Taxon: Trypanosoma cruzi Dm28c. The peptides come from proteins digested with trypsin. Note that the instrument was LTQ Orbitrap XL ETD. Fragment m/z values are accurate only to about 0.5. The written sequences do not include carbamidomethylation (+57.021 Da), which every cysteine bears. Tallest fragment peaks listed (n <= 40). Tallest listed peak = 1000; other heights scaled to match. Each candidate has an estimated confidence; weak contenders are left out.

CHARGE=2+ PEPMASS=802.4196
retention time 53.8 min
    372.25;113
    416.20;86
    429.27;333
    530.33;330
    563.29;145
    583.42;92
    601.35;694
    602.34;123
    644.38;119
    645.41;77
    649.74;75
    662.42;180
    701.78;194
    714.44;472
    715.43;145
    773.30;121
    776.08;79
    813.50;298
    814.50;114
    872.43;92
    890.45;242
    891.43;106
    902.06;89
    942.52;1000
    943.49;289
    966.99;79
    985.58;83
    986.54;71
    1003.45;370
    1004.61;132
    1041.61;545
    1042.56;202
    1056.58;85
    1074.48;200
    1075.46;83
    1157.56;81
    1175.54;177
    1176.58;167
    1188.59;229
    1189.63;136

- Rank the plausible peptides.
  TGEQFVEVLATGPQK (99%)

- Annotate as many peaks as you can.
  942.52 = y9, 601.35 = y6, 1041.61 = y10, 714.44 = y7, 1003.45 = b9, 429.27 = y4, 530.33 = y5, 813.50 = y8, 943.49 = y9 M+1, 890.45 = b8, 1188.59 = y11, 1042.56 = y10 M+1, 1074.48 = b10, 662.42 = b6, 1175.54 = b11, 563.29 = b5, 715.43 = y7 M+1, 1189.63 = y11 M+1, 1004.61 = b9 M+1, 602.34 = y6 M+1, 773.30 = b7-H2O, 644.38 = b6-H2O, 814.50 = y8 M+1, 372.25 = y3, 891.43 = b8 M+1, 583.42 = y6-H2O, 872.43 = b8-H2O, 416.20 = b4, 1056.58 = b10-H2O, 1075.46 = b10 M+1, 985.58 = b9-H2O, 1157.56 = b11-H2O, 649.74 = y12-H2O++

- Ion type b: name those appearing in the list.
  b4, b5, b6, b8, b9, b10 and b11.

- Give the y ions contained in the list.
  y3, y4, y5, y6, y7, y8, y9, y10 and y11.